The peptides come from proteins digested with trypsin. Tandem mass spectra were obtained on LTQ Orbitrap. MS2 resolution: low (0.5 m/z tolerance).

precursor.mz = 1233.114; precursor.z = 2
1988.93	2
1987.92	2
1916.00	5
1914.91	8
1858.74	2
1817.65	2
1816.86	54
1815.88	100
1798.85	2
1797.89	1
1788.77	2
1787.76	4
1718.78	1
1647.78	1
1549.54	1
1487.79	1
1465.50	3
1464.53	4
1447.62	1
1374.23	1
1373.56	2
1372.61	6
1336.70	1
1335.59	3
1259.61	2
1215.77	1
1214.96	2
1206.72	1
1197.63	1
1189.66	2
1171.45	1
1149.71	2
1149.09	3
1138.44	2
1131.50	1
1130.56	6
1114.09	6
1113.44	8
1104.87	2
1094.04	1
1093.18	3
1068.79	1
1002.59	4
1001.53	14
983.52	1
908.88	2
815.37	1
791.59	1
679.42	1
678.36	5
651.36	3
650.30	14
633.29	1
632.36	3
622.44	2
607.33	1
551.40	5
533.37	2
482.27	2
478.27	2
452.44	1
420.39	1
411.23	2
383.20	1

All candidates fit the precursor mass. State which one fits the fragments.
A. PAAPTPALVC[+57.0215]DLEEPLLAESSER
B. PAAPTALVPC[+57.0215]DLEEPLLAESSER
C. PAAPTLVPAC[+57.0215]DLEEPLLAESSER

Choose C, PAAPTLVPAC[+57.0215]DLEEPLLAESSER. Ion matches (b and y): 19 for A, 20 for B and 25 for C.

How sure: 99%
Peak labels: y(16) at 1815.88 | y(16) M+1 at 1816.86 | b(7) at 650.30 | y(9) at 1001.53 | y(17) at 1914.91 | y(12) at 1372.61 | y(10) at 1130.56 | y(17) M+1 at 1916.00 | b(6) at 551.40 | y(6) at 678.36 | b(14) at 1464.53 | b(17) at 1787.76 | y(9) M+1 at 1002.59 | b(7)-H2O at 632.36 | b(7) M+1 at 651.36 | b(14) M+1 at 1465.50 | y(21)^2 at 1149.09 | b(13) at 1335.59 | y(16)^2 at 908.88 | b(6)-H2O at 533.37 | y(16)-NH3 at 1798.85 | b(18) at 1858.74 | y(4) at 478.27 | a(7) at 622.44 | b(17) M+1 at 1788.77 | y(12) M+1 at 1373.56 | y(10) M+1 at 1131.50 | b(7)-H2O M+1 at 633.29 | y(6) M+1 at 679.42 | b(13) M+1 at 1336.70